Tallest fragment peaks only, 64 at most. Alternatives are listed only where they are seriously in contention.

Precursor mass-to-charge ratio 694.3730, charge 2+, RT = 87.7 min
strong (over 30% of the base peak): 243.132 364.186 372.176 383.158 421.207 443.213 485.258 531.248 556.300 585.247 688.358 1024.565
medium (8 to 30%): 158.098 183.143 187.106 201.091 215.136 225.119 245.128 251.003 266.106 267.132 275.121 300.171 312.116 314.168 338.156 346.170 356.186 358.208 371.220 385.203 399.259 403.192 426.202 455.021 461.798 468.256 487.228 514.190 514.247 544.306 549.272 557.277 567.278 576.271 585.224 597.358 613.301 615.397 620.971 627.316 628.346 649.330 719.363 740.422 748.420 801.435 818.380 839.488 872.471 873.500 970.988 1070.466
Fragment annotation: 267.132 (y2), 364.186 (y3), 421.207 (y4), 549.272 (y5), 719.363 (y7), 243.132 (b2), 485.258 (b4), 556.300 (b5), 740.422 (b7), 839.488 (b8), 1024.565 (b10), 346.170 (y3-H2O), 403.192 (y4-H2O), 531.248 (y5-H2O), 225.119 (b2-H2O), 215.136 (a2), 314.168 (internal IEA), 372.176 (internal EIE), 443.213 (internal EIEA)
Rank 1: IEIEAIAVQGPFT
Est. probability: 98%
Could also be: nothing close
PTMs: none
Elemental formula: C64H102N14O20
Theoretical neutral mass: 1386.7395 Da
Intensity explained: 46%
Backbone bonds with an ion: 9 of 12
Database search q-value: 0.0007
From protein: 2-iminobutanoate/2-iminopropanoate deaminase (Rida, P52759)
Observed mass: 1386.731 Da
Termini: one end was not made by the enzyme

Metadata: Organism of origin: Rattus norvegicus. Sample details: strain: Sprague-Dawley; material: liver tissue. The digesting enzyme was trypsin. Instrument: impact II.